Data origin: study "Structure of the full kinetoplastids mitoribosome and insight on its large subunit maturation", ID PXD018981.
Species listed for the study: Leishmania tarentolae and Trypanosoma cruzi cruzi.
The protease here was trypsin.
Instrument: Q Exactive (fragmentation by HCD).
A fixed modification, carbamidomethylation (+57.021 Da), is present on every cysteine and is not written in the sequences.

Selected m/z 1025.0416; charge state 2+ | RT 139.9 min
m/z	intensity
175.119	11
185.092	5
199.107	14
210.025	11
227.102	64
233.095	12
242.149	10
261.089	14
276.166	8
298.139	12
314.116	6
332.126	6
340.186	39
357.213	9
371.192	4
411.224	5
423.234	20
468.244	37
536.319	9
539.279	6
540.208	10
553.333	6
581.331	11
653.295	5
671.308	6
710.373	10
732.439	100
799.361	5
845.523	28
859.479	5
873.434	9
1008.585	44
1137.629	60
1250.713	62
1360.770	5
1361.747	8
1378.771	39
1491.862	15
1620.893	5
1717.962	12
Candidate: EMAPELQLEYIPVIFTR
Estimated confidence: 99%
Other contenders: -
Modified residues: none | Formula: C95H149N21O27S | Theoretical neutral mass: 2048.0652 Da | Precursor error: +1.7 ppm | Matched intensity: 94% | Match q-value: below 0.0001 | Protein: Uncharacterized protein (LtaPh_3028000, A0A640KTM2) | Residues: 10-26 | Residues whose order the peaks leave open: E1-M2, P12-V13
Labelled peaks: 732.44 y_6, 227.10 int(PE), 1250.71 y_10, 1137.63 y_9, 1008.59 y_8, 340.19 int(PEL), 1378.77 y_11, 468.24 int(PELQ), 845.52 y_7, 423.23 y_3, 1491.86 y_12, 199.11 int(PE-CO), 261.09 b_2, 298.14 int(APE), 1717.96 y_14, 233.10 a_2, 175.12 y_1, 581.33 int(PELQL), 710.37 int(PELQLE), 540.21 b_5-H2O, 242.15 int(LQ), 536.32 y_4, 1361.75 y_11-NH3, 276.17 y_2, 671.31 b_6, 314.12 b_3-H2O, 332.13 b_3, 799.36 b_7, 1620.89 y_13, 411.22 int(APEL), 859.48 y_14++, 1360.77 y_11-H2O, 653.30 b_6-H2O, 371.19 int(ELQ)